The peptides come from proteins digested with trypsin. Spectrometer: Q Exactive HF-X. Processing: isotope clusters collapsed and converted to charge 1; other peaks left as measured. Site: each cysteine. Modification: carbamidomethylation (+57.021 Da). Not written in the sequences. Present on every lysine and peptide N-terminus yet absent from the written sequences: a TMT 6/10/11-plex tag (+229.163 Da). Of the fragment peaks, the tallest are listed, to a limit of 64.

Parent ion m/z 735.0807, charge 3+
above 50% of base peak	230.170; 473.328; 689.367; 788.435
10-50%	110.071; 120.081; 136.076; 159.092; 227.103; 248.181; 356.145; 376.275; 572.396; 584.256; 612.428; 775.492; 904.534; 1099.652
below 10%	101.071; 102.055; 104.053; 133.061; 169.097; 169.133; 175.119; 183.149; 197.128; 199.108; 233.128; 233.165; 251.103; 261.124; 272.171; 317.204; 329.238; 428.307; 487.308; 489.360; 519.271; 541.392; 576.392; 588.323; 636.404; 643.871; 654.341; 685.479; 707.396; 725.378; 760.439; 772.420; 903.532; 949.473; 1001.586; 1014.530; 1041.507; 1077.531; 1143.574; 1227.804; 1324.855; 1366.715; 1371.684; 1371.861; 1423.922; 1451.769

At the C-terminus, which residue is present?
Residue: lysine (K).

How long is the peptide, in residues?
A total of 16 residues.

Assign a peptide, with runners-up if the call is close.
SVASDVPEELDFLVPK
Confidence: 0.99

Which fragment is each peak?
473.328 → y2
788.435 → b6
689.367 → b5
230.170 → tag ion
376.275 → y1
120.081 → F immonium
356.145 → int. PEE
584.256 → int. PEELD
572.396 → y3
102.055 → E immonium
1371.684 → b11
317.204 → b1
1014.530 → b8
487.308 → b3
1143.574 → b9
760.439 → a6
685.479 → y4

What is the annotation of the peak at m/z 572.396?
What appears at m/z 572.396 is y3, namely the last 3 residues (VPK), charge 1+.

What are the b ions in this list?
b1, b3, b5, b6, b8, b9 and b11.

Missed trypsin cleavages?
Missed cleavages: none.